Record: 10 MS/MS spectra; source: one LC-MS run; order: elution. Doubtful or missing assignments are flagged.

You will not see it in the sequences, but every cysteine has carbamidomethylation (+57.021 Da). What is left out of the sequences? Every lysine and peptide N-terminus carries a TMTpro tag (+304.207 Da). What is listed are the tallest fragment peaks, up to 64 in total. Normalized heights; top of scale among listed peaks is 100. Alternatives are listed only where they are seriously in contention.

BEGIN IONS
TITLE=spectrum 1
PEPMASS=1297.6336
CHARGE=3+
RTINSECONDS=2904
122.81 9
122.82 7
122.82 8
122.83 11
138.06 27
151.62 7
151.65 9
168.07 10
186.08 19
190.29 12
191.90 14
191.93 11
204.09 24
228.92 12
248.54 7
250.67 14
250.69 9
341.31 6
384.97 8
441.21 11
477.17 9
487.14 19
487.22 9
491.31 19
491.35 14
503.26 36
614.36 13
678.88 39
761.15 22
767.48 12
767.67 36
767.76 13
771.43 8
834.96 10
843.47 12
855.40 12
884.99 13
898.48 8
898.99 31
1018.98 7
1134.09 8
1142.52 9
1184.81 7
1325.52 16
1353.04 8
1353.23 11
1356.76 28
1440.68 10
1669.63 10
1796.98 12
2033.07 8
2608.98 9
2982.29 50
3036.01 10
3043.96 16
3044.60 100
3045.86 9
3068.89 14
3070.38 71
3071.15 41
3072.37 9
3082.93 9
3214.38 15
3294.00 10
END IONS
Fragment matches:
503.26 y5+
614.36 b6++
1356.76 b7+
678.88 b7++
834.96 b10++
898.99 b11++
1134.09 b17++
855.40 y9-H3PO4+
1142.52 y12-H3PO4+
Proposed peptide: KSSSTQEPSQQPASSGASPLSASEGPES[Phospho]PGSSR
Confidence: fairly confident
Elemental formula: C144[13C]14H259N42[15N]4O65P
Share of listed intensity explained: 18%
Bonds covered: 6 of 32
Neutral mass: 3889.879 Da

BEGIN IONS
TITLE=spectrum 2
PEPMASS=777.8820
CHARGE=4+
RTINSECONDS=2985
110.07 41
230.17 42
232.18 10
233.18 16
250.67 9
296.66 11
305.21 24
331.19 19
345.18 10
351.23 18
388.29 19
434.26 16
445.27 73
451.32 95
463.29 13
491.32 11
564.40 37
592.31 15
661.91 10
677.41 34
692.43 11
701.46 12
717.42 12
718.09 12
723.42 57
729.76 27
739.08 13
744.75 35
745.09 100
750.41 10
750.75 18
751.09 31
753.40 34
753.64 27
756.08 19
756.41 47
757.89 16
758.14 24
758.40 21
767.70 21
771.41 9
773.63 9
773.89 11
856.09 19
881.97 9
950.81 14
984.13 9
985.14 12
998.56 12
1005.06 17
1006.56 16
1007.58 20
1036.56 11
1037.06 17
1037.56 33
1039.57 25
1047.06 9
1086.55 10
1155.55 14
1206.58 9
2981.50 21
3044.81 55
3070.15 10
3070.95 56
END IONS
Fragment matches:
451.32 y1+
564.40 y2+
701.46 y3+
351.23 y3++
463.29 b2+
445.27 b2-H2O+
881.97 b11-H3PO4++
1155.55 b16-H3PO4++
753.40 p-H3PO4++++
773.63 p-NH3++++
110.07 immonium H
305.21 tag ion
753.64 p-H3PO4++++ iso1
773.89 p-NH3++++ iso1
Proposed peptide: GTPNDDS[Phospho]DIKECNSADHIK
Confidence: tentative
Other contenders: GT[Phospho]PNDDSDIKECNSADHIK, doubtful; GTPNDDSDIKECNS[Phospho]ADHIK, doubtful
Neutral mass: 3107.499 Da

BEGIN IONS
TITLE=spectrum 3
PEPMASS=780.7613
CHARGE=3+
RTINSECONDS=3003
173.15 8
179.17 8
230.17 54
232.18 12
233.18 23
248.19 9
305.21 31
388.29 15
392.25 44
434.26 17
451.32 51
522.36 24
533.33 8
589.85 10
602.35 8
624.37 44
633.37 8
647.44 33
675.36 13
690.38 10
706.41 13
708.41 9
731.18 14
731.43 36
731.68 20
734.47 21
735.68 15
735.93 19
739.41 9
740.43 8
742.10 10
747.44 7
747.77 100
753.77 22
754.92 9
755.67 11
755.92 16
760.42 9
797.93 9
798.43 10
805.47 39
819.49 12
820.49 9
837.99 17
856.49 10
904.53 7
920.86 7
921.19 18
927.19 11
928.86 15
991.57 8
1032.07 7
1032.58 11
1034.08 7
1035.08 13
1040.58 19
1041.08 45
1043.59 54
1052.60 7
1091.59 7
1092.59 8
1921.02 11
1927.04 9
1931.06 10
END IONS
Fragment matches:
451.32 y1+
647.44 y3+
734.47 y4+
991.57 y6+
820.49 y9++
434.26 b1+
533.33 b2+
904.53 y11-H3PO4++
602.35 b3-H3PO4+
690.38 b7-H3PO4++
797.93 b9-H3PO4++
747.77 p-H3PO4+++
305.21 tag ion
798.43 b9-H3PO4++ iso1
Proposed peptide: EVS[Phospho]SKEEQSPVK via the M+1 peak
Confidence: fairly confident
Other contenders: EVSS[Phospho]KEEQSPVK via the M+1 peak, doubtful
Elemental formula: C80[13C]21H171N18[15N]6O35P
Share of listed intensity explained: 28%
Bonds covered: 7 of 11
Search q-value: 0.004
Neutral mass: 2339.262 Da (M+1 peak)

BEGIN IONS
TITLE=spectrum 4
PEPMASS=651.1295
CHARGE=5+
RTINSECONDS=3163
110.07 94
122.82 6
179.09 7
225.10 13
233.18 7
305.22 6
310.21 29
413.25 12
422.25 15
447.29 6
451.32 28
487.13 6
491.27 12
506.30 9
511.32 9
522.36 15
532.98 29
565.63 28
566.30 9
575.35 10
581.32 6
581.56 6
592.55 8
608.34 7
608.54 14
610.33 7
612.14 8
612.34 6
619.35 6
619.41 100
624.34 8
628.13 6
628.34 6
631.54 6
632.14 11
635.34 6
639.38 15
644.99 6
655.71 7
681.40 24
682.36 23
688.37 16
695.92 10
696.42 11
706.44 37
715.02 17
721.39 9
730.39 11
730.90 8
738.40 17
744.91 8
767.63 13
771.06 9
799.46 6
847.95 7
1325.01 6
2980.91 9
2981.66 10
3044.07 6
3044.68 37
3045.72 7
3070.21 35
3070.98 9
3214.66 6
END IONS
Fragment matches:
451.32 y1+
522.36 y2+
619.41 y3+
310.21 y3++
706.44 y4+
422.25 y5++
506.30 y7++
730.39 y11++
624.34 b5++
688.37 b6++
744.91 b7++
413.25 y5-H2O++
681.40 y11-H3PO4++
447.29 b3-H3PO4++
511.32 b4-H3PO4++
575.35 b5-H3PO4++
639.38 b6-H3PO4++
695.92 b7-H3PO4++
847.95 b9-H3PO4++
631.54 p-H3PO4^5
225.10 HS internal
110.07 immonium H
305.22 tag ion
696.42 b7-H3PO4++ iso1
Proposed peptide: SKS[Phospho]QQQLHS[Phospho]PALS[Phospho]PAHSPAK
Confidence: tentative
Other contenders: S[Phospho]KSQQQLHS[Phospho]PALS[Phospho]PAHSPAK, tentative
Neutral mass: 3250.611 Da

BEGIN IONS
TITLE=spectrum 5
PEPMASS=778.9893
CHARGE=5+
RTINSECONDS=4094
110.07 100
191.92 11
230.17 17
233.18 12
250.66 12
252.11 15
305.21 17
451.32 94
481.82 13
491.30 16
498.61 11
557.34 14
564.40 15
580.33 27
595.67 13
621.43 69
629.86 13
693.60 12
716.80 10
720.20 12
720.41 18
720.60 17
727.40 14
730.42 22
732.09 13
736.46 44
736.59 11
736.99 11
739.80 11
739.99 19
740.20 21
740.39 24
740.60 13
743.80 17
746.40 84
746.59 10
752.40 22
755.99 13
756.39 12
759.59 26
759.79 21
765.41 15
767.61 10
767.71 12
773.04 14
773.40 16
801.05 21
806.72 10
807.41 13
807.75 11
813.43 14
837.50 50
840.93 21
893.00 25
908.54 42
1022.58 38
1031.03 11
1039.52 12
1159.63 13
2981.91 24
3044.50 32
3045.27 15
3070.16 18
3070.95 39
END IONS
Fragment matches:
451.32 y1+
564.40 y2+
621.43 y3+
736.46 y4+
837.50 y5+
908.54 y6+
1022.58 y7+
1159.63 y8+
580.33 y8++
629.86 y9++
893.00 y14++
595.67 y14+++
1031.03 y16++
481.82 b3-H3PO4++
110.07 immonium H
305.21 tag ion
Proposed peptide: RKS[Phospho]SS[Phospho]S[Phospho]VHLM[Oxidation]EPQTTVVHNATDGIK
Confidence: tentative
Other contenders: RKS[Phospho]S[Phospho]SS[Phospho]VHLM[Oxidation]EPQTTVVHNATDGIK, doubtful; RKS[Phospho]S[Phospho]S[Phospho]SVHLM[Oxidation]EPQTTVVHNATDGIK, doubtful
Neutral mass: 3889.910 Da

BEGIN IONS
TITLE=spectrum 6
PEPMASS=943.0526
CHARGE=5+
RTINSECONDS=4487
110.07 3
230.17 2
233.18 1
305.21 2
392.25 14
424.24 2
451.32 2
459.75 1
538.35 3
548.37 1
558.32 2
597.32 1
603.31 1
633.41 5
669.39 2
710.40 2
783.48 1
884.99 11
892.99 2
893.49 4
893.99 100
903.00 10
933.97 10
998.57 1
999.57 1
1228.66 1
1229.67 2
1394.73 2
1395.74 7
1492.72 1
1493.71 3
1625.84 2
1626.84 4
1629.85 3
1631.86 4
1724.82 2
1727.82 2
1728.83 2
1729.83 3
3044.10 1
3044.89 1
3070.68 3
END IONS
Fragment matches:
451.32 y1+
548.37 y2+
633.41 y6++
597.32 b2+
710.40 b3+
424.24 b4++
459.75 b5++
603.31 b8++
110.07 immonium H
305.21 tag ion
Proposed peptide: YELHAGTEST[Phospho]PSVVVHVCDSDM[Oxidation]EEEEDPKTSPK
Confidence: doubtful
Other contenders: YELHAGTESTPSVVVHVCDS[Phospho]DM[Oxidation]EEEEDPKTSPK, doubtful; YELHAGTES[Phospho]TPSVVVHVCDSDM[Oxidation]EEEEDPKTSPK, doubtful; YELHAGTESTPS[Phospho]VVVHVCDSDM[Oxidation]EEEEDPKTSPK, doubtful
Neutral mass: 4710.227 Da

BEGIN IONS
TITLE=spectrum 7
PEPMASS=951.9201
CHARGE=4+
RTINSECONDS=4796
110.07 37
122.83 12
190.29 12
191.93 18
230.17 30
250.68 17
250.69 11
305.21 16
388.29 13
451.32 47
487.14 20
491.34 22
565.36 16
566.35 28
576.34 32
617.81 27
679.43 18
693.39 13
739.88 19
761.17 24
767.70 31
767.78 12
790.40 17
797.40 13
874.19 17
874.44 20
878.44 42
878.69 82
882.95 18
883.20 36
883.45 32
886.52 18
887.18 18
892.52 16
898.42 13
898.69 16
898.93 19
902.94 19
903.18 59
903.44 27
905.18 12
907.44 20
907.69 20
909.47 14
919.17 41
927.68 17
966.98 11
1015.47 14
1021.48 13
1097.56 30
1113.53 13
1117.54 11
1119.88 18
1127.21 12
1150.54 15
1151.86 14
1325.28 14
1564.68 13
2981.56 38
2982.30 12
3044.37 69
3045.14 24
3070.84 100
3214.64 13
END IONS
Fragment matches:
451.32 y1+
566.35 y2+
679.43 y3+
1097.56 y7+
617.81 y8++
739.88 y10++
576.34 b2+
110.07 immonium H
305.21 tag ion
Proposed peptide: RDSLEKES[Phospho]S[Phospho]DDDT[Phospho]PFHGSNCLDK
Confidence: doubtful
Other contenders: RDS[Phospho]LEKES[Phospho]S[Phospho]DDDTPFHGSNCLDK, doubtful; RDS[Phospho]LEKESS[Phospho]DDDT[Phospho]PFHGSNCLDK, doubtful; RDS[Phospho]LEKES[Phospho]SDDDT[Phospho]PFHGSNCLDK, doubtful
Neutral mass: 3803.651 Da

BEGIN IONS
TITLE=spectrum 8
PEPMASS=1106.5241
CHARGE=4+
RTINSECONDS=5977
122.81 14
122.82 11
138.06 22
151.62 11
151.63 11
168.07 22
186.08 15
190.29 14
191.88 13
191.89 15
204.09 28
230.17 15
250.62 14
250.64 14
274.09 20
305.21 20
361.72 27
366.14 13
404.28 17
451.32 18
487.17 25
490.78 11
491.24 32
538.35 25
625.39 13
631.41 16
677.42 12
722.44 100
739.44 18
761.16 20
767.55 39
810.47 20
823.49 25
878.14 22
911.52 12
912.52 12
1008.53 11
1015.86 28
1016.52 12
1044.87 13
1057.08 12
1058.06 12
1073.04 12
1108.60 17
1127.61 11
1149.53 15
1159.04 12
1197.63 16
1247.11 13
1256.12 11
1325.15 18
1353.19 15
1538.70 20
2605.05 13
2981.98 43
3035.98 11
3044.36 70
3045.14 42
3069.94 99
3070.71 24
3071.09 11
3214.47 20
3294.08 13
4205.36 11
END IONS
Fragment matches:
451.32 y1+
538.35 y2+
625.39 y3+
722.44 y4+
361.72 y4++
823.49 y5+
404.28 b1+
810.47 b5+
911.52 b6+
1108.60 b8-H3PO4+
305.21 tag ion
912.52 b6+ iso1
Proposed peptide: VTFSATS[Phospho]QAQELQDPSQHSYYDSGLEESETPSSK via the M+1 peak
Confidence: tentative
Other contenders: VTFSATSQAQELQDPSQHSYYDSGLEES[Phospho]ETPSSK via the M+1 peak, doubtful; VTFSATSQAQELQDPSQHS[Phospho]YYDSGLEESETPSSK via the M+1 peak, doubtful; VTFSATSQAQELQDPS[Phospho]QHSYYDSGLEESETPSSK via the M+1 peak, doubtful
Neutral mass: 4422.067 Da (M+1 peak)

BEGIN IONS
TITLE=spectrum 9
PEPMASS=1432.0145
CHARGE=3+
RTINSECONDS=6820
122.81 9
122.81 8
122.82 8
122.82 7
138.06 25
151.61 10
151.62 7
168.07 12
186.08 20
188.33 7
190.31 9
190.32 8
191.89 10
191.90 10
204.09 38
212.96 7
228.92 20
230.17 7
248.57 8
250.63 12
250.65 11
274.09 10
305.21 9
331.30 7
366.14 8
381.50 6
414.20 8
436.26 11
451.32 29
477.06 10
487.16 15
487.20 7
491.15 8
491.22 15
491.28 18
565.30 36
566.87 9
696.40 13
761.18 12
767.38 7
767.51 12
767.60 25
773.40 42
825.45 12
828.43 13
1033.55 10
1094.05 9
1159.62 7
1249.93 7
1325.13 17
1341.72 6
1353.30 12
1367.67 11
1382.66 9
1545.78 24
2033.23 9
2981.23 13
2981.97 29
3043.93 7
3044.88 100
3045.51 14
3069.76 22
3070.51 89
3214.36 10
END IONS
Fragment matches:
451.32 y1+
696.40 y4+
825.45 y5+
1033.55 y7+
1545.78 y13+
773.40 y13++
1094.05 y19++
436.26 b1+
565.30 b2+
828.43 b5-H3PO4+
305.21 tag ion
Proposed peptide: MEPPS[Phospho]PTQEGGPSQNALPSTQLDPGGGLMAHEGGMK via the M+2 peak
Confidence: tentative
Other contenders: MEPPS[Phospho]PTQEGGPSQN[Deamidated]ALPSTQLDPGGGLMAHEGGMK via the M+1 peak, doubtful
Neutral mass: 4293.022 Da (M+2 peak)

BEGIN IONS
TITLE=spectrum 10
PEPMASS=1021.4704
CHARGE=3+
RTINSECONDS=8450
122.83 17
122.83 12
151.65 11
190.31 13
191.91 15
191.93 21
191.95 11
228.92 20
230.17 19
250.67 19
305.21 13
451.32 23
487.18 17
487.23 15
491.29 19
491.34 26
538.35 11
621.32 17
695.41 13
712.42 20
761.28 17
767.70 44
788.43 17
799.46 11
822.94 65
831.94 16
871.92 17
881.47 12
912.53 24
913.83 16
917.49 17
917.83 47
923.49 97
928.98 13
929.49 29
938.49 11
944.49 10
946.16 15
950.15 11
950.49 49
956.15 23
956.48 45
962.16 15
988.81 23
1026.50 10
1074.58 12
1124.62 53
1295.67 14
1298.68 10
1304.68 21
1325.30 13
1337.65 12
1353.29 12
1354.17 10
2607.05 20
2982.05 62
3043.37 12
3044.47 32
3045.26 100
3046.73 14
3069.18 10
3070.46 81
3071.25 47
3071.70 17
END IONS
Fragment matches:
451.32 y1+
538.35 y2+
712.42 y4+
799.46 y5+
912.53 y6+
1124.62 y8+
1298.68 y10+
621.32 b3+
881.47 b5+
988.81 p-H3PO4+++
305.21 tag ion
Proposed peptide: NSDLFT[Phospho]VLS[Phospho]RS[Phospho]SSPDLSSSSK
Confidence: tentative
Other contenders: NSDLFT[Phospho]VLS[Phospho]RSSS[Phospho]PDLSSSSK, doubtful; NSDLFT[Phospho]VLSRSS[Phospho]S[Phospho]PDLSSSSK, doubtful; NSDLFT[Phospho]VLSRS[Phospho]SS[Phospho]PDLSSSSK, doubtful
Neutral mass: 3061.389 Da

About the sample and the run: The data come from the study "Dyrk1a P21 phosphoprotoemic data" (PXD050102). Taxonomy: Mus musculus. The study characterises knock-in mice carrying a human autism-linked Dyrk1a frameshift mutation (I48K) and tests whether early chronic lithium treatment rescues their phenotypes. Whole-brain phospho-proteomes were compared between wild-type and mutant mice, vehicle- or lithium-treated, at postnatal day 21. Only two fraction runs are deposited, so each run likely holds several conditions. Whole brains snap-frozen, trypsin-digested, fractionated by solid-phase extraction; phosphopeptides enriched by site-specific antibody immunoaffinity (protein A beads); LC-MS/MS on Orbitrap Fusion. Sample conditions: material: whole brain; time: postnatal day 21; extract: phosphopeptide immunoaffinity enrichment. Digestion enzyme: trypsin. Instrument used: Orbitrap Fusion. Fragmentation used: HCD.